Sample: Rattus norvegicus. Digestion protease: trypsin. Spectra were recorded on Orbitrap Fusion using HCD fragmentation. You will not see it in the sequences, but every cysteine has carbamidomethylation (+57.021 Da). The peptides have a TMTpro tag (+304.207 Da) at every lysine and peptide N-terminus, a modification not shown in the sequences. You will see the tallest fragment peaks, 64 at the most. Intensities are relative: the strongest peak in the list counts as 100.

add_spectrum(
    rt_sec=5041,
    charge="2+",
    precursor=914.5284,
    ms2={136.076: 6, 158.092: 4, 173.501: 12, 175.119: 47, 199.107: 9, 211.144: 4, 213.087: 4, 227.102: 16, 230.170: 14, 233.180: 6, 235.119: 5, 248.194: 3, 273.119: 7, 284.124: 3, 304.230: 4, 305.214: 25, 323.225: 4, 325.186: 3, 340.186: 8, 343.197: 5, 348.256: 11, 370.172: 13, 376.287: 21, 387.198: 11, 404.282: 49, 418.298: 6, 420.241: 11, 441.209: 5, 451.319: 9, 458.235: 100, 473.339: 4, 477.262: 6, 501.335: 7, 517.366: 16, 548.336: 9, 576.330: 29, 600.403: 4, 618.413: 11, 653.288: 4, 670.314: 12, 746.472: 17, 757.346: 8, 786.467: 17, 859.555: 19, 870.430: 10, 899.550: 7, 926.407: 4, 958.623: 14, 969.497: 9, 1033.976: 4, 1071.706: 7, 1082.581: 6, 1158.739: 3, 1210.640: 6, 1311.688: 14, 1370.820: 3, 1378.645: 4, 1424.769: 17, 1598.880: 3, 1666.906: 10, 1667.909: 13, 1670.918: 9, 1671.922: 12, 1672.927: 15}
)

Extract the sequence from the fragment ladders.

The precursor at m/z 914.5284, charge 2+, has a neutral mass of 1827.042 Da.

The y series is read from the C-terminus and starts from water plus a proton (19.018):
y1 175.119: +156.101 = R
y3 387.198: +212.079 = a gap, perhaps D + P
y4 458.235: +71.037 = A
y6 670.314: +212.079 = a gap, perhaps D + P
y7 757.346: +87.032 = S
y8 870.430: +113.084 = L/I
y9 969.497: +99.067 = V
y10 1082.581: +113.084 = L/I
y11 1210.640: +128.059 = Q
y12 1311.688: +101.048 = T
y13 1424.769: +113.081 = L/I
Mass difference, last y ion to MH+: 403.28 = V with the terminal +304.21

b ladder, starting at 1.007 for a proton, read from the N-terminus:
b1 404.282: +403.275 = V with the terminal +304.21
b2 517.366: +113.084 = L/I
b3 618.413: +101.047 = T
b4 746.472: +128.059 = Q
b5 859.555: +113.083 = L/I
b6 958.623: +99.068 = V
b7 1071.706: +113.083 = L/I
b8 1158.739: +87.033 = S
b10 1370.820: +212.081 = a gap, perhaps D + P

These singly charged ions give only part of the sequence: VLTQLVLS[212.081]A[212.079]R. Any L could be I.

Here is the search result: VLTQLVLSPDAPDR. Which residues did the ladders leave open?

Gap 212.081 -> PD (212.080)
Gap 212.079 -> PD (212.080)
Its calculated mass is 1827.043 Da, and the precursor gives 1827.042.

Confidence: firm, 99%
Fragment ions:
y1-NH3: 158.09
y1: 175.12
internal-PD: 213.09
y2-NH3: 273.12
internal-PDA: 284.12
whole tag: 305.21
internal-LTQ-H2O: 325.19
internal-LTQ: 343.20
y3-NH3: 370.17
a1: 376.29
y3: 387.20
b1: 404.28
y4-NH3: 441.21
y4: 458.24
b2: 517.37
b3-H2O: 600.40
b3: 618.41
y6-NH3: 653.29
y6: 670.31
b4: 746.47
y7: 757.35
b5: 859.56
y8: 870.43
b6: 958.62
y9: 969.50
b7: 1071.71
y10: 1082.58
b8: 1158.74
y11: 1210.64
y12: 1311.69
b10: 1370.82
y13: 1424.77